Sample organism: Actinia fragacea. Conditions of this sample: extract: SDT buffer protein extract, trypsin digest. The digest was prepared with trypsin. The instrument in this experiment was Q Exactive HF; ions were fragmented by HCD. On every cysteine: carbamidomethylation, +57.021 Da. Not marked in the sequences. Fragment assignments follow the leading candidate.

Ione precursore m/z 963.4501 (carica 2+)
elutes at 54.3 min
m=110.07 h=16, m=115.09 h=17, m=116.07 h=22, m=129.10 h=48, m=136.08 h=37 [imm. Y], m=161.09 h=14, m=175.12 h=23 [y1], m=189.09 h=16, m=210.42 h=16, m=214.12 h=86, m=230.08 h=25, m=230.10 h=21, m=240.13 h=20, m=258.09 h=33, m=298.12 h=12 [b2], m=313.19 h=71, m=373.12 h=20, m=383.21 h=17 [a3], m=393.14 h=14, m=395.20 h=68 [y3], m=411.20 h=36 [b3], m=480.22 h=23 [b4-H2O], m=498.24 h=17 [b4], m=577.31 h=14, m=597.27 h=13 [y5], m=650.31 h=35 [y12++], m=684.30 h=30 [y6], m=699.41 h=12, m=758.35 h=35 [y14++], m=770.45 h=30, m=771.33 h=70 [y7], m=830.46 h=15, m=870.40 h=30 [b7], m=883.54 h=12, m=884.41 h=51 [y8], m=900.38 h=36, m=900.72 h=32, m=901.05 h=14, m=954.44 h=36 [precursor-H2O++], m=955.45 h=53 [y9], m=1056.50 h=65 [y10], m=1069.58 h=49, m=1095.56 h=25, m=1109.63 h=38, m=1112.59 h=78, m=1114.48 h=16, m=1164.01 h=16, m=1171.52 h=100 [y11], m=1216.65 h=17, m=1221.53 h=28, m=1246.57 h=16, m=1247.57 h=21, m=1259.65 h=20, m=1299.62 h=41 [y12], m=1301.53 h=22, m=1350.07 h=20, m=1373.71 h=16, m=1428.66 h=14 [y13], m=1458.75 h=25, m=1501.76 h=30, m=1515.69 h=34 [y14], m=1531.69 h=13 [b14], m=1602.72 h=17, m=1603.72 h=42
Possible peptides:
* [Gln->pyro-Glu]-QWISEKDTALSSSDYGR (0.99)
Molecular formula: C83H124N22O31 | Monoisotopic mass: 1924.8803 Da | Precursor mass error: +2.8 ppm | Backbone bonds with an ion: 13 of 16 | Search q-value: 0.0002 | Precursor neutral mass: 1924.886 Da